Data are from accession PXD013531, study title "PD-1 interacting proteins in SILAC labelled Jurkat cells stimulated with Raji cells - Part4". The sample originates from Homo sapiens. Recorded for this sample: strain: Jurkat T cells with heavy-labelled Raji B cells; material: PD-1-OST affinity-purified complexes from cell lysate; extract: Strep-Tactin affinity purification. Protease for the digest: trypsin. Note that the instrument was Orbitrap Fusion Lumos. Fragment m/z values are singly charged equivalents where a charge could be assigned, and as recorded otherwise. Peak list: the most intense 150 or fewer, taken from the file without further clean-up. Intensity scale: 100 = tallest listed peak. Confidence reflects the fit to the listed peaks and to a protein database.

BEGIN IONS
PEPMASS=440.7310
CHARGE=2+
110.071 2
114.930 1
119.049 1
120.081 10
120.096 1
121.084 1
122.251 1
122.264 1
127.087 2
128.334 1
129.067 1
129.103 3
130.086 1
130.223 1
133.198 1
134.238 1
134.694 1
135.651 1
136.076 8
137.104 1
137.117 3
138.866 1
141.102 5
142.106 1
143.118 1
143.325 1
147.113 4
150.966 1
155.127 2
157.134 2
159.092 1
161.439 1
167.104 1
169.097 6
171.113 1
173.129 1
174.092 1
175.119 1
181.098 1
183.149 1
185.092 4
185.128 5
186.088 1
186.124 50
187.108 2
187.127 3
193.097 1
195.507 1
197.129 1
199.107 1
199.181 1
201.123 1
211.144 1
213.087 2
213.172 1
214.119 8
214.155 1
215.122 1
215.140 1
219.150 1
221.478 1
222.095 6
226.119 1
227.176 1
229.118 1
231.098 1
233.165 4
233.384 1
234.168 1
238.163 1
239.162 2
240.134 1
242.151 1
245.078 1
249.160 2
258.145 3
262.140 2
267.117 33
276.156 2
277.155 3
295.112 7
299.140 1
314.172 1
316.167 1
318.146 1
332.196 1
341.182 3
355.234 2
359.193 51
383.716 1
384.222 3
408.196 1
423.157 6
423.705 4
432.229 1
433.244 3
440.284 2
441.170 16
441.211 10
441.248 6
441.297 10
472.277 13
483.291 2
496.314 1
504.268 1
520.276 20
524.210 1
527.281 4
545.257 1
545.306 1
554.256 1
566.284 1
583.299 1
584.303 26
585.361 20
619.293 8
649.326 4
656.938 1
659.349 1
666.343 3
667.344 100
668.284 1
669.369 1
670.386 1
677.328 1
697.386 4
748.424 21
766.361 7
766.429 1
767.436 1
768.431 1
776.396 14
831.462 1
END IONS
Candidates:
1. NVFSTFR(+10) (confidence 0.99)
Modifications: a heavy SILAC label on R7
Molecular formula: C34[13C]6H59N7[15N]4O11
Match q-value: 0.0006
Protein match: Atlastin-3 (ATL3, Q6DD88)
Residues whose order the peaks leave open: N1-V2
Marked peaks: y5 (667.34), a2 (186.12), y4 (520.28), imm(F) (120.08), b2 (214.12), y1 (185.13), y3 (433.24), a2 isotope (187.13), y2 (332.20), imm(F) isotope (121.08), b2 isotope (215.12)